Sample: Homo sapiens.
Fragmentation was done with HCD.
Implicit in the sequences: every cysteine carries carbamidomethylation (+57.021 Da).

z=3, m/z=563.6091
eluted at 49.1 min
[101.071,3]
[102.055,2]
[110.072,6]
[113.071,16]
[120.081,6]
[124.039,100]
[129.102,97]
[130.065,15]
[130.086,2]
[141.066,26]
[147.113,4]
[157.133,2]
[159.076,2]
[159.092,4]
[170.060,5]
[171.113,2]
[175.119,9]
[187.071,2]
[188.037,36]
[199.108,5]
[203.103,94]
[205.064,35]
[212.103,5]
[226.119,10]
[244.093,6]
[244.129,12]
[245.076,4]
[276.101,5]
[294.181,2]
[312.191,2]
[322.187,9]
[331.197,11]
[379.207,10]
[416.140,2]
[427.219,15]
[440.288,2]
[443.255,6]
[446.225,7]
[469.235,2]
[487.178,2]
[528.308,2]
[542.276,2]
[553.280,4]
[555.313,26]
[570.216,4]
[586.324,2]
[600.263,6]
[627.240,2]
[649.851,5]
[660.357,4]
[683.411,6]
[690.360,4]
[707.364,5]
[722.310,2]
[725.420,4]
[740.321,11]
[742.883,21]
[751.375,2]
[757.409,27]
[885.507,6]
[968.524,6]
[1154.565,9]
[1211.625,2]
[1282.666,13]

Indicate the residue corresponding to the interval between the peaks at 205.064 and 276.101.
A residue mass of 71.037, that of alanine (A), matches the observed gap of 71.037.

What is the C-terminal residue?
Serine, S.

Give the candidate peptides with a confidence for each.
GM[+15.9949]ADQDGLKPTIDKPS
Reliability: very high, 99%

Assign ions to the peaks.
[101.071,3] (Imm-Q)
[102.055,2] (n/a)
[110.072,6] (n/a)
[113.071,16] (n/a)
[120.081,6] (n/a)
[124.039,100] (n/a)
[129.102,97] (n/a)
[130.065,15] (n/a)
[130.086,2] (n/a)
[141.066,26] (b2-CH4SO)
[147.113,4] (n/a)
[157.133,2] (n/a)
[159.076,2] (n/a)
[159.092,4] (n/a)
[170.060,5] (n/a)
[171.113,2] (n/a)
[175.119,9] (n/a)
[187.071,2] (n/a)
[188.037,36] (n/a)
[199.108,5] (n/a)
[203.103,94] (y2)
[205.064,35] (b2)
[212.103,5] (b3-CH4SO)
[226.119,10] (n/a)
[244.093,6] (n/a)
[244.129,12] (n/a)
[245.076,4] (n/a)
[276.101,5] (b3)
[294.181,2] (internal PTI-H2O)
[312.191,2] (internal PTI)
[322.187,9] (n/a)
[331.197,11] (y3)
[379.207,10] (y7^2+)
[416.140,2] (internal DQDG)
[427.219,15] (internal PTID)
[440.288,2] (internal LKPT)
[443.255,6] (y8^2+)
[446.225,7] (y4)
[469.235,2] (n/a)
[487.178,2] (n/a)
[528.308,2] (y10^2+)
[542.276,2] (y5-NH3)
[553.280,4] (n/a)
[555.313,26] (internal PTIDK)
[570.216,4] (b6-CH4SO)
[586.324,2] (n/a)
[600.263,6] (n/a)
[627.240,2] (b7-CH4SO)
[649.851,5] (y12^2+)
[660.357,4] (y6)
[683.411,6] (n/a)
[690.360,4] (n/a)
[707.364,5] (y13^2+)
[722.310,2] (n/a)
[725.420,4] (n/a)
[740.321,11] (b8-CH4SO)
[742.883,21] (y14^2+)
[751.375,2] (n/a)
[757.409,27] (y7)
[885.507,6] (y8)
[968.524,6] (n/a)
[1154.565,9] (n/a)
[1211.625,2] (n/a)
[1282.666,13] (n/a)

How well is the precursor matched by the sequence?
Calculated m/z 563.6102 implies an error of -1.9 ppm.